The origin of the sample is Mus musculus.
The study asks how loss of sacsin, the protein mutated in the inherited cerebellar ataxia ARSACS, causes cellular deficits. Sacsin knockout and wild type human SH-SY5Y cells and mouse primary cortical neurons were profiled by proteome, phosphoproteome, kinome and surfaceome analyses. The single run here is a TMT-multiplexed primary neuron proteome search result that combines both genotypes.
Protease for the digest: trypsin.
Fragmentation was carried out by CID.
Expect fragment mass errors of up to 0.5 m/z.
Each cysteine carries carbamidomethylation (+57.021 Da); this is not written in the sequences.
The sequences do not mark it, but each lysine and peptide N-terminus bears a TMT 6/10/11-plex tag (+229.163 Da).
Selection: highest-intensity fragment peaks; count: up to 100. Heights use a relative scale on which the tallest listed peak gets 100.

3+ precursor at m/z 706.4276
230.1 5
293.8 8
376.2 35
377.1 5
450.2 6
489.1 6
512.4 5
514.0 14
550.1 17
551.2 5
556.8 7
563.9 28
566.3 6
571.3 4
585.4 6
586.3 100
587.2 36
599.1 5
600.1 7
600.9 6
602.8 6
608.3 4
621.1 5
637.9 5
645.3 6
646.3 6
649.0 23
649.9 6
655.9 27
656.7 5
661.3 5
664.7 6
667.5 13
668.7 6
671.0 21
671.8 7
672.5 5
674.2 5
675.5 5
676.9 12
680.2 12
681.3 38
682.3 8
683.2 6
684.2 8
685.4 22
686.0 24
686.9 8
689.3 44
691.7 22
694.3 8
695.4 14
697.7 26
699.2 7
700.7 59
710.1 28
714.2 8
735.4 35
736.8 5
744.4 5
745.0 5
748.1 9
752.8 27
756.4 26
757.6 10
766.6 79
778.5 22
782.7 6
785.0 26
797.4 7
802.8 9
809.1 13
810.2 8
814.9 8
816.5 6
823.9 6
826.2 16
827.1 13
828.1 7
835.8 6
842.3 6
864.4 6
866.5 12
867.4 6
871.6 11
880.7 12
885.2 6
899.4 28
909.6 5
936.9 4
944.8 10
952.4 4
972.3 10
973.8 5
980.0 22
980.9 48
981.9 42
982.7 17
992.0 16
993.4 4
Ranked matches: not identified